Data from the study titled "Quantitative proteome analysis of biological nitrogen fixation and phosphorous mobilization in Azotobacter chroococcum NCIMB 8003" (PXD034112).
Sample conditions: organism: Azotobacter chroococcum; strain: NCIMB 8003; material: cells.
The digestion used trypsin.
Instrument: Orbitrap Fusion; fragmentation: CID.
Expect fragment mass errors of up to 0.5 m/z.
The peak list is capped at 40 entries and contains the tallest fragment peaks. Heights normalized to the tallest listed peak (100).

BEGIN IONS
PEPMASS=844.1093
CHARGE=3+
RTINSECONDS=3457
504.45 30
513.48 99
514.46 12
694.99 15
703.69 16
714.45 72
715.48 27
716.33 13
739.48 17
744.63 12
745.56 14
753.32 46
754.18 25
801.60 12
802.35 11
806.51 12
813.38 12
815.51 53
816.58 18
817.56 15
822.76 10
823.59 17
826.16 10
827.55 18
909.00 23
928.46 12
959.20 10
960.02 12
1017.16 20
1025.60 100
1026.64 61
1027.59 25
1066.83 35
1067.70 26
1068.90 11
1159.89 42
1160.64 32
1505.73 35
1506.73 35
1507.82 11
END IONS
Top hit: LVSVVDGEYRGSDGAPLTPAEIER
Conf.: strong, 90%
Alternative assignments: nothing close
Modified residues: none | Elemental formula: C109H176N30O39 | Theoretical neutral mass: 2529.2711 Da | Mass error: +13.8 ppm | Backbone bonds with an ion: 8 of 23
Annotated peaks: 513.48 = y9++ | 714.45 = y6 | 715.48 = y6 13C | 744.63 = b15-H2O++ or y21+++ | 753.32 = b15++ | 806.51 = y23+++ | 815.51 = y7 | 816.58 = y7 13C | 909.00 = b18++ | 928.46 = y8 | 1017.16 = y19++ | 1025.60 = y9 | 1026.64 = y9 13C | 1066.83 = y20++ | 1159.89 = y22++ | 1505.73 = b15 | 1506.73 = b15 13C